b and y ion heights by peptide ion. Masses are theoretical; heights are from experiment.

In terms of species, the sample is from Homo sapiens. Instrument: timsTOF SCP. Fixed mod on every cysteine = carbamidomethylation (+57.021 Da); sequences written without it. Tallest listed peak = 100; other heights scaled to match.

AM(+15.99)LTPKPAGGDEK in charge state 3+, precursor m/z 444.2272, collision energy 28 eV
(219.080 : 26) b2
(276.155 : 29) y2
(332.164 : 18) b3
(337.161 : 25) y7++
(401.209 : 36) y8++
(433.212 : 10) b4
(448.204 : 18) y4
(449.735 : 31) y9++
(500.259 : 35) y10++
(505.225 : 78) y5
(556.801 : 19) y11++
(576.262 : 65) y6
(630.319 : 21) y12++
(658.359 : 8) b6
(673.315 : 100) y7
(801.410 : 29) y8
(898.463 : 42) y9
(999.511 : 10) y10
(1055.519 : 15) b11

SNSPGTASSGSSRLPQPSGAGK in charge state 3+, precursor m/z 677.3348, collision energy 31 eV
(289.114 : 96) b3
(332.193 : 66) y4
(371.198 : 6) y8++
(386.167 : 59) b4
(516.278 : 46) y6
(621.333 : 53) y13++
(664.849 : 67) y14++
(708.365 : 49) y15++
(741.389 : 26) y8
(743.884 : 100) y16++
(822.919 : 38) y18++
(854.473 : 38) y9
(871.445 : 57) y19++
(914.961 : 78) y20++

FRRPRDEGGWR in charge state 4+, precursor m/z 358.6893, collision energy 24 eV
(357.220 : 30) b5++
(360.159 : 12) y6++
(361.198 : 59) y2
(414.733 : 64) b6++
(418.220 : 100) y3
(460.278 : 26) b3
(475.241 : 43) y4
(486.736 : 61) y8++
(536.276 : 44) b9++
(557.331 : 31) b4
(604.284 : 48) y5
(719.311 : 19) y6

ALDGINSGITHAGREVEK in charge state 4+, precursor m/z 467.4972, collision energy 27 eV
(276.155 : 97) y2
(375.224 : 93) y3
(463.246 : 100) y8++
(513.770 : 70) y9++
(570.312 : 84) y10++
(598.823 : 78) y11++
(642.339 : 69) y12++
(699.360 : 72) y13++
(717.389 : 28) y6
(788.426 : 46) y7
(796.413 : 42) b16++
(925.485 : 64) y8
(1026.533 : 74) y9
(1196.638 : 63) y11

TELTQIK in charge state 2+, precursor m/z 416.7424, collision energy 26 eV
(231.098 : 52) b2
(260.197 : 22) y2
(344.182 : 47) b3
(388.255 : 47) y3
(445.229 : 27) b4
(489.303 : 74) y4
(573.288 : 54) b5
(602.387 : 100) y5
(731.430 : 73) y6

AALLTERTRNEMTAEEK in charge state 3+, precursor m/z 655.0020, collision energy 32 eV
(256.166 : 37) b3
(276.155 : 37) y2
(369.250 : 30) b4
(476.235 : 17) y4
(577.283 : 18) y5
(599.340 : 13) b6
(628.341 : 19) b11++
(682.833 : 32) y11++
(693.862 : 7) b12++
(708.323 : 17) y6
(779.904 : 25) b14++
(844.425 : 100) b15++
(908.947 : 25) b16++
(910.962 : 18) y15++
(951.409 : 15) y8

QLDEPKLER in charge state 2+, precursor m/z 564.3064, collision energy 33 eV
(242.150 : 21) b2
(304.162 : 42) y2
(357.177 : 21) b3
(417.246 : 67) y3
(486.219 : 36) b4
(545.341 : 24) y4
(642.393 : 100) y5
(771.436 : 24) y6
(886.463 : 58) y7
(999.547 : 21) y8